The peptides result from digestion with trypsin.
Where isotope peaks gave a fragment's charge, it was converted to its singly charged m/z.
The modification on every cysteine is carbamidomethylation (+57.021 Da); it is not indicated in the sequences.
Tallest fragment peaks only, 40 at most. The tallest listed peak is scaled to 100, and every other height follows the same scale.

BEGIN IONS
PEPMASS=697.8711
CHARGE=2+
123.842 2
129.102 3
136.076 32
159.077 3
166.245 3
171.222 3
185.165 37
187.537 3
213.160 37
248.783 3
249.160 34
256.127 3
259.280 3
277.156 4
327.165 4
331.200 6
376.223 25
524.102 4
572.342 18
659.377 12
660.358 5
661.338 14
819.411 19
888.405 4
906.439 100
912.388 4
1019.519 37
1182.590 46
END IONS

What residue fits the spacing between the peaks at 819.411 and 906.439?
That is a gap of 87.028, so it matches serine (S) (residue mass 87.032).

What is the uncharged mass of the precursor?
(m/z − 1.00728) × 2 = 1393.728 Da.

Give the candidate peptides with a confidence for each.
LVYISCSPASAVK (confidence 0.99)

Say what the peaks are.
y9 = 906.439, y11 = 1182.590, a2 = 185.165, y10 = 1019.519, b2 = 213.160, int(YI-CO) = 249.160, imm(Y) = 136.076, b3 = 376.223, y8 = 819.411, y6 = 572.342, y7 = 659.377, int(YI) = 277.156, int(PASA) = 327.165, int(AS) = 159.077, y1-H2O = 129.102

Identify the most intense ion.
Ion y9 is the peak at m/z 906.439: the last 9 residues (SCSPASAVK), charge 1+.